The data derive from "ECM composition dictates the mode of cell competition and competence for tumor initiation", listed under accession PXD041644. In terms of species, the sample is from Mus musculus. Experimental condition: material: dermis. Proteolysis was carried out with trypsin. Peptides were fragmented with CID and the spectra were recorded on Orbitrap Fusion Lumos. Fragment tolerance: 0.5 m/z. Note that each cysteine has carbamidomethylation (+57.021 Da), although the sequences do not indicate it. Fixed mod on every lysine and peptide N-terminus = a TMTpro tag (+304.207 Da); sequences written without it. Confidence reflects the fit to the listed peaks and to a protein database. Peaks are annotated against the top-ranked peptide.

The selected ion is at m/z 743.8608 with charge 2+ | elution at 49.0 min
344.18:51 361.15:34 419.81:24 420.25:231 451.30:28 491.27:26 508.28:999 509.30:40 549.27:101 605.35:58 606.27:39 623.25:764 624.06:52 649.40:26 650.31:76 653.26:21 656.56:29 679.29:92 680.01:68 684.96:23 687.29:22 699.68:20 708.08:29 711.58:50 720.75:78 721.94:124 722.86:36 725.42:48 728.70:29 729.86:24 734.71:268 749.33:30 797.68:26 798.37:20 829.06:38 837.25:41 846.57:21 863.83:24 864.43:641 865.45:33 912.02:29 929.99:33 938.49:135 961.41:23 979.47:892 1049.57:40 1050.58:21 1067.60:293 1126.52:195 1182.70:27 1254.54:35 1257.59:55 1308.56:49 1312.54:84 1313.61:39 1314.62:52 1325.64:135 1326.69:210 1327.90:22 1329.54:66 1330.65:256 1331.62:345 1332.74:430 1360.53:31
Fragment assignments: y2+ = 361.15 | y3+ = 508.28 | y4+ = 623.25 | y7+ = 938.49 | y8+ = 1067.60 | b1+ = 420.25 | b2+ = 549.27 | b3+ = 650.31 | b4+ = 749.33 | b5+ = 864.43 | b6+ = 979.47 | b7+ = 1126.52 | b8+ = 1312.54 | y2-NH3+ = 344.18 | y3-NH3+ = 491.27 | y4-H2O+ = 605.35 | b6-H2O+ = 961.41 | p-H2O++ = 734.71 | y3+ iso1 = 509.30 | y4+ iso1 = 624.06 | b5+ iso1 = 865.45 | b8+ iso1 = 1313.61
Suggested sequence: DETVDDFWR, 99%
Monoisotopic mass: 1485.7061 Da; Precursor error: +0.7 ppm; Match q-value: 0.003; Order not shown by the fragments: none